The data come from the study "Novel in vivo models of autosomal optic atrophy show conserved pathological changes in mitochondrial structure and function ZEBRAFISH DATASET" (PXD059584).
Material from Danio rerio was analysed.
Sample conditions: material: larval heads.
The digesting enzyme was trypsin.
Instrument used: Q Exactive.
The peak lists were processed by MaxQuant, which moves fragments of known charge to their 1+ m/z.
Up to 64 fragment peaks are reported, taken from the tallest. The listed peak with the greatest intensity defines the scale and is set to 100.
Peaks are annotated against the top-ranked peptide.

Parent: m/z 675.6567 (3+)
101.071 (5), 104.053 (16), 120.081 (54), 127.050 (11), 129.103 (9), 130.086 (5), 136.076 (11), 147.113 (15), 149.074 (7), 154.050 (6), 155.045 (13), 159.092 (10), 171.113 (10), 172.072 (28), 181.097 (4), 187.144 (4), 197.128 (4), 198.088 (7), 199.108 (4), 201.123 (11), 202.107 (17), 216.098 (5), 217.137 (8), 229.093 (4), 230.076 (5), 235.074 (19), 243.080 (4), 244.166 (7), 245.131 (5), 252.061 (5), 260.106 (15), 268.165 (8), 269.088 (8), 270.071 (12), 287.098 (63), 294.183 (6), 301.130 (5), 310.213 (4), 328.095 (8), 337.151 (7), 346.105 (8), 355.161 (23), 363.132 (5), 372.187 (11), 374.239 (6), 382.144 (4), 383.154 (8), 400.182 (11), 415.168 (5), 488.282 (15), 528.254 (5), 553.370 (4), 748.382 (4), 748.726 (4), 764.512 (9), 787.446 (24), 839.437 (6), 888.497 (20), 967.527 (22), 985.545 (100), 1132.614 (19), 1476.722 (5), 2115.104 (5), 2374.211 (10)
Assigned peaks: immonium Q (101.071), immonium M (104.053), immonium F (120.081), y1-18 (129.103), y1-17 (130.086), y1 (147.113), b2-17 (155.045), immonium W (159.092), int. PT-28 (171.113), b2 (172.072), int. PT-18 (181.097), int. QS-18 (198.088), int. PT (199.108), int. QS (216.098), int. IM-28 (217.137), int. NN (229.093), int. ND (230.076), int. SM(+15.99) (235.074), int. IM (245.131), int. MQ (260.106), b3-18 (269.088), b3-17 (270.071), b3 (287.098), int. WN (301.130), int. QSM(+15.99) (363.132), a4 (372.187), y3 (374.239), int. SM(+15.99)F (382.144), b4-17 (383.154), b4 (400.182), y4 (488.282), int. LWNN (528.254), y6 (787.446), y7 (888.497), y8-18 (967.527), y8 (985.545), y9 (1132.614), y12-18 (1476.722)
Sequence: GNDIMQSM(+15.99)FPTLWNNIK - 80%; GNDIM(+15.99)QSMFPTLWNNIK - 20%
Taxon: Danio rerio
Precursor neutral mass: 2023.948 Da